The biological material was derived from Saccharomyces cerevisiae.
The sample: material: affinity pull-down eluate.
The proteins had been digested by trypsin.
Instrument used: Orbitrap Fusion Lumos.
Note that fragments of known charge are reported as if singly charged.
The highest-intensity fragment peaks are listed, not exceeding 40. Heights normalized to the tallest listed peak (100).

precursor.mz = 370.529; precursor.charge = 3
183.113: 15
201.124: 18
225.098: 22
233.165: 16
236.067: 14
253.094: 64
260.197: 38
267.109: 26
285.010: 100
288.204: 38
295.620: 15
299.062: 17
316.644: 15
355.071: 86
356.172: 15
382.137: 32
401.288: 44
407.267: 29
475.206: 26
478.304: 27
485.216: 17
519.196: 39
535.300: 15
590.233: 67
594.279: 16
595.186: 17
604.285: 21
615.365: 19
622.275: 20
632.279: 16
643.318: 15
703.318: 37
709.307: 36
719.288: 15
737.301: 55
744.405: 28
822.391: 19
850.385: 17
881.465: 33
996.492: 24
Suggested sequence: LDHEHAFIK
Certainty: high, 99%
Alternative assignments: -
Modified residues: none
Taxon: Saccharomyces cerevisiae
Peaks accounted for: y2 at 260.197, y3 at 407.267, y4 at 478.304, y5 at 615.365, y6 at 744.405, y7 at 881.465, y8 at 996.492, b5 at 632.279, b5++ at 316.644, b6 at 703.318, b7 at 850.385, a2 at 201.124, a5 at 604.285, a7 at 822.391, internal-HAF at 356.172, internal-DHE at 382.137, internal-HEHA at 475.206, internal-EHAF at 485.216, internal-DHEH at 519.196